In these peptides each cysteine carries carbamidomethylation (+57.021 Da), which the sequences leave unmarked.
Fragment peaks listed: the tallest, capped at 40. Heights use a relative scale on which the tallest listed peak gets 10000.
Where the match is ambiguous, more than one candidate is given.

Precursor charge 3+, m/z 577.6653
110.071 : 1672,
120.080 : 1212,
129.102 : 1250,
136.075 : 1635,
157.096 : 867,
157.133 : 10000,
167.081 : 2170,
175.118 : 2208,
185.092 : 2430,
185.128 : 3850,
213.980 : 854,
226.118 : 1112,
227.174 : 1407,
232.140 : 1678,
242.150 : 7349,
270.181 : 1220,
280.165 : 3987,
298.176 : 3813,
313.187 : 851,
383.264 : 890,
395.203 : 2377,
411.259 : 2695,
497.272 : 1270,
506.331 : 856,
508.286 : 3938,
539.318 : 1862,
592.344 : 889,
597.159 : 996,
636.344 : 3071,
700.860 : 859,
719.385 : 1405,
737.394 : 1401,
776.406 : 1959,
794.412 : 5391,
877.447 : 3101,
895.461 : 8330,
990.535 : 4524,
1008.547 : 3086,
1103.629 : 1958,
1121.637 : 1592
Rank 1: ALGAPSLLLTGTQLYGR
Estimated probability: 99%
Calculated mass: 1729.9727 Da | Precursor mass error: +0.8 ppm | Explained intensity: 89% | Backbone bonds with an ion: 14 of 16 | From protein: Integrin alpha-IIb (ITGA2B, P08514) | Location: 370-386 | Species: Homo sapiens | Neutral mass: 1729.974 Da | Order not fixed by the main ion series: A1-L2, P5-S6
Labelled peaks: 136.075 [imm Y] | 157.096 [internal-PS-CO] | 157.133 [a2] | 167.081 [internal-PS-H2O] | 175.118 [y1] | 185.092 [internal-PS] | 185.128 [b2] | 226.118 [internal-GAP] | 227.174 [internal-LL] | 232.140 [y2] | 242.150 [b3] | 280.165 [internal-PSL-H2O] | 298.176 [internal-PSL] | 313.187 [b4] | 395.203 [y3] | 411.259 [internal-PSLL] | 497.272 [b6] | 508.286 [y4] | 592.344 [b7-H2O] | 636.344 [y5] | 719.385 [y6-H2O] | 737.394 [y6] | 776.406 [y7-H2O] | 794.412 [y7] | 877.447 [y8-H2O] | 895.461 [y8] | 990.535 [y9-H2O] | 1008.547 [y9] | 1103.629 [y10-H2O] | 1121.637 [y10]

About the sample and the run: The sample analysed here came from Homo sapiens. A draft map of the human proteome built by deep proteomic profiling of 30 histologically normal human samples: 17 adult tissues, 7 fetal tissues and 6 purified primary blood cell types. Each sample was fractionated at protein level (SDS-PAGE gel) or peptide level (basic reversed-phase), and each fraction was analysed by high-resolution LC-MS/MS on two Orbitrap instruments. Fragmentation used: HCD.